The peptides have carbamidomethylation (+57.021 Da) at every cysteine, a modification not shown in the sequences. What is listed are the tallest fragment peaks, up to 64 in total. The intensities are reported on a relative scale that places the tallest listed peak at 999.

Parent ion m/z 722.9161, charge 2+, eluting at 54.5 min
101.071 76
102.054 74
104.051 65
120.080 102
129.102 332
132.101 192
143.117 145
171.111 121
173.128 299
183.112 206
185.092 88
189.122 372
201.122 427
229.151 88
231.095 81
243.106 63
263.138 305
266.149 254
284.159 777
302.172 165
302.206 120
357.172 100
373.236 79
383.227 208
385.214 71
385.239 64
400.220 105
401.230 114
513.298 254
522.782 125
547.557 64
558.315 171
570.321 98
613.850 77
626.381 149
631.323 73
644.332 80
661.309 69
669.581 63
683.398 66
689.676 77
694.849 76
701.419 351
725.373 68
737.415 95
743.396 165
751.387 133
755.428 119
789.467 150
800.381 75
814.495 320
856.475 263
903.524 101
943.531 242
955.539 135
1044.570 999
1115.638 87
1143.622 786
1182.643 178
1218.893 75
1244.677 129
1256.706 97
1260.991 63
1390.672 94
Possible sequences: {"VTTVTEIGKDVIGL": 0.99}
Modifications: none; Elemental formula: C64H113N15O22; Backbone bonds with an ion: 9 of 13; Organism: Homo sapiens
Matched peaks:
imm. E	102.054
y1	132.101
y2-18	171.111
a2	173.128
b2-18	183.112
y2	189.122
b2	201.122
internal TE	231.095
b3-18	284.159
b3	302.172
y3	302.206
b4-18	383.227
internal GKDV	400.220
b10^2+	522.782
y12-18^2+	613.850
y6-18	626.381
b6	631.323
y7-18	683.398
y7	701.419
y8	814.495
y9	943.531
b10	1044.570
b11	1143.622
b12	1256.706

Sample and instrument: The sample material stems from Homo sapiens. Ion dissociation was performed by HCD.